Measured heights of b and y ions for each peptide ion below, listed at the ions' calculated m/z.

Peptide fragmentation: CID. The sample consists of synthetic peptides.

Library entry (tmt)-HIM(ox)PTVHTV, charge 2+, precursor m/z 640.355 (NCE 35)
219.134	1	y_2
356.193	18	y_3
367.229	6	b_1
413.228	2	b_5(2+)
455.261	2	y_4
462.762	3	b_6(2+)
480.313	8	b_2
531.292	100	b_7(2+)
581.816	90	b_8(2+)
627.349	22	b_3
653.362	11	y_6
800.397	4	y_7
825.449	10	b_5
913.481	3	y_8
924.517	63	b_6
1061.576	3	b_7

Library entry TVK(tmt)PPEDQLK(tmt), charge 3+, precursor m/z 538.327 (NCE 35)
201.123	2	b_2
279.694	1	b_3(2+)
309.213	1	y_3(2+)
328.221	2	b_4(2+)
366.726	1	y_4(2+)
376.276	33	y_1
376.747	7	b_5(2+)
441.268	10	b_6(2+)
479.774	7	y_6(2+)
489.360	25	y_2
498.782	8	b_7(2+)
528.300	100	y_7(2+)
558.381	56	b_3
562.811	23	b_8(2+)
617.418	14	y_3
619.353	32	b_9(2+)
655.434	2	b_4
706.929	35	y_8(2+)
732.445	12	y_4
861.488	1	y_5
881.529	2	b_6
958.541	5	y_6
996.556	1	b_7
1055.593	1	y_7

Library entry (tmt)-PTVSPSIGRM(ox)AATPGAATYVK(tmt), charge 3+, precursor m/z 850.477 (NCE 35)
376.276	50	y_1
562.835	50	b_9(2+)
614.371	50	b_4
739.455	50	y_4
757.914	100	b_13(2+)
806.440	50	b_14(2+)
819.945	50	y_14(2+)
834.951	50	b_15(2+)
1012.046	100	y_18(2+)
1035.604	100	y_8

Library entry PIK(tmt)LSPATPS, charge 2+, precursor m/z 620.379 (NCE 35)
203.103	30	y_2
304.150	10	y_3
384.763	3	b_5(2+)
433.289	4	b_6(2+)
468.808	15	b_7(2+)
472.240	36	y_5
515.311	4	y_8(2+)
519.331	100	b_8(2+)
559.272	22	y_6
567.858	15	b_9(2+)
568.402	49	b_3
571.853	4	y_9(2+)
672.356	3	y_7
681.486	18	b_4
768.518	63	b_5
865.571	1	b_6
936.608	14	b_7
1029.614	3	y_8
1037.656	81	b_8

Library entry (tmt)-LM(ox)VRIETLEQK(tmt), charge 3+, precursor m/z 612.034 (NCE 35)
376.276	50	y_1
504.334	100	y_2
633.377	100	y_3
746.461	50	y_4
847.509	50	y_5

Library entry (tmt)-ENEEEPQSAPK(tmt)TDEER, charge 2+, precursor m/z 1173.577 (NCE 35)
359.213	5	b_1
433.204	15	y_3
473.256	8	b_2
548.231	2	y_4
602.298	22	b_3
649.279	7	y_5
731.341	43	b_4
743.889	14	y_11(2+)
808.410	2	y_12(2+)
849.441	1	b_11(2+)
860.383	100	b_5
872.931	4	y_13(2+)
899.965	2	b_12(2+)
937.452	1	y_14(2+)
957.436	21	b_6
994.474	15	y_15(2+)
1006.537	2	y_6
1022.000	2	b_14(2+)
1085.495	19	b_7
1086.521	41	b_15(2+)
1103.589	63	y_7
1243.564	23	b_9
1261.659	15	y_9
1486.770	73	y_11
1615.812	9	y_12
1697.875	3	b_11
1744.855	3	y_13
1913.949	16	b_13
1987.941	3	y_15

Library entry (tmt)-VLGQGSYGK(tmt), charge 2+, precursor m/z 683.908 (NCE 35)
329.239	55	b_1
376.276	11	y_1
433.297	28	y_2
434.740	3	y_6(2+)
442.323	43	b_2
499.344	19	b_3
519.793	1	y_8(2+)
596.361	21	y_3
627.403	36	b_4
740.414	53	y_5
771.456	15	b_6
868.473	12	y_6
925.494	84	y_7
934.520	11	b_7
991.541	10	b_8
1038.578	100	y_8

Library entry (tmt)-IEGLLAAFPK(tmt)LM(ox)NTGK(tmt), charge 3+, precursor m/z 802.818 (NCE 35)
472.297	25	b_2
642.402	50	b_4
681.913	100	y_8(2+)
749.974	50	b_10(2+)
755.486	100	b_5
826.524	75	b_6
883.026	25	y_12(2+)
897.561	75	b_7
968.079	25	y_14(2+)
1032.600	50	y_15(2+)
1044.629	50	b_8

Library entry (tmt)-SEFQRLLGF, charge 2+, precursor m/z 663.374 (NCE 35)
223.108	7	y_2
317.202	17	b_1
336.192	3	y_3
439.240	86	b_5(2+)
446.245	76	b_2
449.276	3	y_4
495.782	62	b_6(2+)
552.324	93	b_7(2+)
580.835	100	b_8(2+)
593.313	55	b_3
605.377	17	y_5
721.372	38	b_4
733.436	17	y_6
877.473	7	b_5
880.504	83	y_7
990.557	3	b_6
1009.547	34	y_8
1103.641	7	b_7

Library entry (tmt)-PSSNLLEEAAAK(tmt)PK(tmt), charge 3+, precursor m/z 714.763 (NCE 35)
376.276	9	y_1
414.255	2	b_2
415.797	5	y_3(2+)
451.315	13	y_4(2+)
473.328	67	y_2
486.834	10	y_5(2+)
501.287	2	b_3
522.352	20	y_6(2+)
586.874	10	y_7(2+)
615.330	8	b_4
651.395	6	y_8(2+)
707.937	4	y_9(2+)
728.414	14	b_5
764.479	3	y_10(2+)
821.501	18	y_11(2+)
830.586	7	y_3
835.480	100	b_12(2+)
841.498	12	b_6
865.017	4	y_12(2+)
884.006	3	b_13(2+)
901.624	10	y_4
908.533	2	y_13(2+)
970.541	10	b_7
972.661	8	y_5
1043.698	4	y_6
1099.583	8	b_8
1170.620	5	b_9
1172.740	2	y_7
1241.657	4	b_10
1301.783	2	y_8
1312.695	5	b_11

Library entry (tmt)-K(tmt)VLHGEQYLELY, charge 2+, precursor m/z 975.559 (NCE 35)
561.855	4	b_6(2+)
587.428	4	b_1
625.885	18	b_7(2+)
686.497	4	b_2
707.416	32	b_8(2+)
763.958	20	b_9(2+)
799.581	6	b_3
828.414	100	y_6
885.022	33	b_11(2+)
936.639	7	b_4
957.456	1	y_7
993.661	1	b_5
1122.703	4	b_6
1151.537	2	y_9
1250.762	2	b_7

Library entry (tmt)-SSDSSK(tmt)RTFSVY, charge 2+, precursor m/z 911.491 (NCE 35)
317.202	3	b_1
386.703	1	y_6(2+)
404.234	3	b_2
519.261	46	b_3
565.332	1	y_7(2+)
603.846	10	b_7(2+)
606.293	2	b_4
608.848	2	y_8(2+)
616.298	3	y_5
652.364	100	y_9(2+)
654.370	4	b_8(2+)
693.325	7	b_5
709.878	5	y_10(2+)
727.904	16	b_9(2+)
753.393	12	y_11(2+)
771.420	39	b_10(2+)
772.399	7	y_6
820.954	42	b_11(2+)
1050.583	3	b_6
1129.657	3	y_7
1216.689	4	y_8
1303.721	53	y_9
1418.748	2	y_10
1505.780	4	y_11

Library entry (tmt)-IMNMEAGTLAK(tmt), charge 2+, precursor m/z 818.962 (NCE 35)
343.254	52	b_1
359.737	3	y_5(2+)
376.276	56	y_1
447.313	59	y_2
459.777	3	y_7(2+)
474.295	39	b_2
525.297	1	y_8(2+)
560.397	43	y_3
588.338	62	b_3
661.445	24	y_4
719.378	84	b_4
789.503	100	y_6
848.421	100	b_5
918.546	97	y_7
919.458	82	b_6
976.479	25	b_7
1049.586	45	y_8
1077.527	37	b_8
1163.629	56	y_9
1190.611	27	b_9
1261.648	46	b_10
1294.670	98	y_10

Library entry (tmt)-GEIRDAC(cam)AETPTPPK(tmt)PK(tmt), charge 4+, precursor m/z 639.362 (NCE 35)
342.236	4	y_5(3+)
343.213	5	b_4(2+)
376.276	5	y_1
400.727	11	b_5(2+)
415.797	5	y_3(2+)
416.234	25	b_2
436.245	6	b_6(2+)
441.952	1	y_8(3+)
464.323	12	y_4(2+)
473.328	29	y_2
508.645	1	y_10(3+)
512.850	100	y_5(2+)
516.261	4	b_7(2+)
529.318	3	b_3
551.779	9	b_8(2+)
561.988	1	y_11(3+)
563.373	5	y_6(2+)
585.667	5	y_12(3+)
611.900	61	y_7(2+)
616.301	48	b_9(2+)
624.010	23	y_13(3+)
662.424	14	y_8(2+)
666.824	23	b_10(2+)
676.043	2	y_14(3+)
685.419	9	b_4
694.707	47	b_15(3+)
713.738	69	y_15(3+)
715.351	5	b_11(2+)
726.945	6	y_9(2+)
756.752	16	y_16(3+)
762.464	6	y_10(2+)
765.875	41	b_12(2+)
800.446	70	b_5
814.401	1	b_13(2+)
830.586	1	y_3
842.479	3	y_11(2+)
862.927	1	b_14(2+)
871.484	3	b_6
877.997	8	y_12(2+)
927.639	9	y_4
935.511	2	y_13(2+)
1024.692	6	y_5
1041.556	2	b_15(2+)
1222.792	2	y_7
1231.594	2	b_9
1332.641	2	b_10
1530.742	1	b_12